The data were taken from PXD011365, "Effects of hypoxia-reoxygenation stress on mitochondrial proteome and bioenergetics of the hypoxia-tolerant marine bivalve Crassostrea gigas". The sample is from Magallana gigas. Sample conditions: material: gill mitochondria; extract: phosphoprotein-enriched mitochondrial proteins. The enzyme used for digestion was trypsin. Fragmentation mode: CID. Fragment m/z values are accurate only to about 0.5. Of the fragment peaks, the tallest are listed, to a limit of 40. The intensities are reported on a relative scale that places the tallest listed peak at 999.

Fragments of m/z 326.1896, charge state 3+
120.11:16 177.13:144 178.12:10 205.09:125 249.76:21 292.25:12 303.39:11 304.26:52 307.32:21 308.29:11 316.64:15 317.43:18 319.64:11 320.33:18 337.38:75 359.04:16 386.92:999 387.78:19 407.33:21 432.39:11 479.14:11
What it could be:
1) GFVEQLKR, 85%
2) something unlisted, 15%
Calculated mass: 975.5502 Da
Share of listed intensity explained: 87%
Cleavages seen: 3 of 7
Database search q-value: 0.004
Measured neutral mass: 975.547 Da
Peak identities: y6 2+ 386.92; a2 177.13; b2 205.09; y5 2+ 337.38; b3 304.26; y7 3+ 307.32